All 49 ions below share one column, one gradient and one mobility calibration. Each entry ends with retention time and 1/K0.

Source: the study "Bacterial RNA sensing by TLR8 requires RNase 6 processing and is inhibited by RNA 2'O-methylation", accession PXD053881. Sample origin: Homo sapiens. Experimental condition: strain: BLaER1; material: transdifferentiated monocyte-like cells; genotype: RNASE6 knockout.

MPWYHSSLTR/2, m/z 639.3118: 36.4 min, 1/K0 0.924
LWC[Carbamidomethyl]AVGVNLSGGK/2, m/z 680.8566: 61.0 min, 1/K0 0.927
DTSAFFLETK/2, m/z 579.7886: 61.2 min, 1/K0 0.888
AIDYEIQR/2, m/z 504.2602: 27.0 min, 1/K0 0.837
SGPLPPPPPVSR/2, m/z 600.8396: 35.5 min, 1/K0 0.894
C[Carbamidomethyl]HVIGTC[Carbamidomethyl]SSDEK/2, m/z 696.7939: 6.8 min, 1/K0 0.960
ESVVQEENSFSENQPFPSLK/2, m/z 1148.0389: 70.1 min, 1/K0 1.231
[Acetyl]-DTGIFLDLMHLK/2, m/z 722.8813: 89.2 min, 1/K0 1.029
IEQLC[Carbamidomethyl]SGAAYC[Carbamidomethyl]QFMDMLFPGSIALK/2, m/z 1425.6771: 95.0 min, 1/K0 1.384
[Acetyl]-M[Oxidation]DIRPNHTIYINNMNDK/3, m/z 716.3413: 42.5 min, 1/K0 0.876
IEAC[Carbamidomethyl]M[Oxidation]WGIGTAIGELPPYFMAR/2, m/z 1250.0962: 90.2 min, 1/K0 1.307
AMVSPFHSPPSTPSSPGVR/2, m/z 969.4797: 42.8 min, 1/K0 1.121
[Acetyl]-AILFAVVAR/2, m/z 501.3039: 95.3 min, 1/K0 0.857
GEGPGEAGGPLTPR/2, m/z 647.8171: 22.4 min, 1/K0 0.930
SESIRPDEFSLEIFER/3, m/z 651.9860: 78.8 min, 1/K0 0.845
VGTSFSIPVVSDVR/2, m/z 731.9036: 72.1 min, 1/K0 1.021
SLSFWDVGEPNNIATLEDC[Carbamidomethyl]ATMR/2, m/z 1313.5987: 86.8 min, 1/K0 1.320
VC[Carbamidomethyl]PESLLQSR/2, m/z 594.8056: 45.4 min, 1/K0 0.899
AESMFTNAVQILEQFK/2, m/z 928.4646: 92.8 min, 1/K0 1.130
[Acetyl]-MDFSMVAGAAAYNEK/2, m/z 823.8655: 83.9 min, 1/K0 1.153
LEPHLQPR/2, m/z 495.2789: 11.6 min, 1/K0 0.834
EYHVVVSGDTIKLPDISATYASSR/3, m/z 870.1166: 76.5 min, 1/K0 1.184
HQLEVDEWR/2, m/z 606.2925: 29.2 min, 1/K0 0.890
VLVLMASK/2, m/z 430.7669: 37.5 min, 1/K0 0.774
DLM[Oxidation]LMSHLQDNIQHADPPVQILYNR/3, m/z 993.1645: 81.6 min, 1/K0 1.040
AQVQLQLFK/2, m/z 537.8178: 58.2 min, 1/K0 0.865
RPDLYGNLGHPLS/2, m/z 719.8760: 43.7 min, 1/K0 0.979
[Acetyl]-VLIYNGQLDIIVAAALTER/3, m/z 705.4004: 83.4 min, 1/K0 0.971
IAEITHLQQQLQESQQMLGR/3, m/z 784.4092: 72.5 min, 1/K0 0.925
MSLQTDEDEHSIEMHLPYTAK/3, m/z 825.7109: 60.7 min, 1/K0 0.984
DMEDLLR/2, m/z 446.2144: 54.0 min, 1/K0 0.804
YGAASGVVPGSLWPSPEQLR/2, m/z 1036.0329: 78.8 min, 1/K0 1.167
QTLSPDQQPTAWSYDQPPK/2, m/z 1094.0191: 53.4 min, 1/K0 1.187
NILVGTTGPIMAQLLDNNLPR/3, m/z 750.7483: 89.7 min, 1/K0 0.911
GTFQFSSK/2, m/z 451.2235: 22.1 min, 1/K0 0.778
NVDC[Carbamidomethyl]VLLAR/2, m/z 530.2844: 40.1 min, 1/K0 0.838
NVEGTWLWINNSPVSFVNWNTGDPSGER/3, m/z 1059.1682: 91.3 min, 1/K0 1.044
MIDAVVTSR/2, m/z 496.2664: 27.2 min, 1/K0 0.829
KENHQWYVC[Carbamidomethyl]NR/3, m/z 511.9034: 10.7 min, 1/K0 0.787
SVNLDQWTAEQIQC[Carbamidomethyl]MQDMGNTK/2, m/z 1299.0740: 83.9 min, 1/K0 1.304
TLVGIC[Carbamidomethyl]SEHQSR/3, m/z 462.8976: 15.1 min, 1/K0 0.774
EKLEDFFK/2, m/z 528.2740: 49.2 min, 1/K0 0.853
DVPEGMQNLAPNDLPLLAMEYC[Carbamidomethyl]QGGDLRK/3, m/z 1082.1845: 87.0 min, 1/K0 1.055
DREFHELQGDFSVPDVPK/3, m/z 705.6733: 63.7 min, 1/K0 0.880
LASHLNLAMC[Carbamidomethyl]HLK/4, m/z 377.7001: 35.0 min, 1/K0 0.735
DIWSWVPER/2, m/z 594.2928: 81.1 min, 1/K0 0.878
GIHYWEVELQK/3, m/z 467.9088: 51.7 min, 1/K0 0.801
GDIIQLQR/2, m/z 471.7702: 34.5 min, 1/K0 0.806
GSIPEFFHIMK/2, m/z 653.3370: 70.7 min, 1/K0 0.964